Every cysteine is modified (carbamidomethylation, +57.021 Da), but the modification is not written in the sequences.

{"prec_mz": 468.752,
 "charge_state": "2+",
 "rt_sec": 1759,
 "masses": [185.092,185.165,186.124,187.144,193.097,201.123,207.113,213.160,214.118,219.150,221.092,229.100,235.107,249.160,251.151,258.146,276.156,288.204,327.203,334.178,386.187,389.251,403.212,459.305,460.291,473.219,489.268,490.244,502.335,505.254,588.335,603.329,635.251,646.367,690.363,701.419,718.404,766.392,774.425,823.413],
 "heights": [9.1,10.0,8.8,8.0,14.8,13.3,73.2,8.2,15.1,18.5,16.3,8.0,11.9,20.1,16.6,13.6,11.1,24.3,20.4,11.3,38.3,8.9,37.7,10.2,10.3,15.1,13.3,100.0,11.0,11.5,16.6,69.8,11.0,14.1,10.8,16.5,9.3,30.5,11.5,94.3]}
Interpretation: LGYLSPMR
Match confidence: very strong, 99%
Molecular formula: C42H69N11O11S; Intensity explained: 53%; Cleavages seen: 5 of 7; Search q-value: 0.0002; Order not fixed by the main ion series: P6-R8
Interpreted peaks:
403.212	y3
490.244	y4
603.329	y5
766.392	y6
823.413	y7
334.178	b3
386.187	y3-NH3
473.219	y4-NH3
185.092	internal-SP
193.097	internal-GY-CO
201.123	internal-LS
221.092	internal-GY
229.100	internal-PM

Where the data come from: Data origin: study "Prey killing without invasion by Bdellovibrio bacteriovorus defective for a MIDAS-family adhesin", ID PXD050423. Experimental condition: organism: Escherichia coli prey with Bdellovibrio bacteriovorus predator; strain: B. bacteriovorus HD100 Δbd0875 on E. coli S17-1; material: empty bdelloplasts enriched by Percoll gradient; genotype: predator deletion of bd0875 (MIDAS adhesin). Protein digestion was performed with trypsin. The measurements used Q Exactive as the mass spectrometer and HCD for fragmentation.